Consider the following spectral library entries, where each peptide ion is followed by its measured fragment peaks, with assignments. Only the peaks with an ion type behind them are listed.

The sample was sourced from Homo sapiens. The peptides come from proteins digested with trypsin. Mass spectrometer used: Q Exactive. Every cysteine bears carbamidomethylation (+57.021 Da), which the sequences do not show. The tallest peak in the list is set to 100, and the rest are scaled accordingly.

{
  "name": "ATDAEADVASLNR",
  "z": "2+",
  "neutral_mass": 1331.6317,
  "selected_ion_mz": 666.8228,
  "mz": [145.097,155.081,159.076,173.092,175.119,187.071,201.086,217.081,270.108,272.126,288.120,289.161,298.102,316.116,359.157,402.245,417.162,470.189,488.197,489.276,560.313,659.386,774.409,845.447,956.474,974.488,1045.530,1160.557],
  "intensity": [7,8,4,9,10,8,7,4,21,5,28,4,2,11,12,5,3,6,7,23,49,38,63,100,5,60,29,42],
  "ann": ["a2","b2-H2O","int. AS","b2","y1","int. DA","int. AE","int. TD","b3-H2O","int. AEA","b3","y2","int. DAE-H2O","int. DAE","b4","y3","int. TDAE","b5-H2O","b5","y4","y5","y6","y7","y8","y9-H2O","y9","y10","y11"]
}
How sure: almost certain, 99%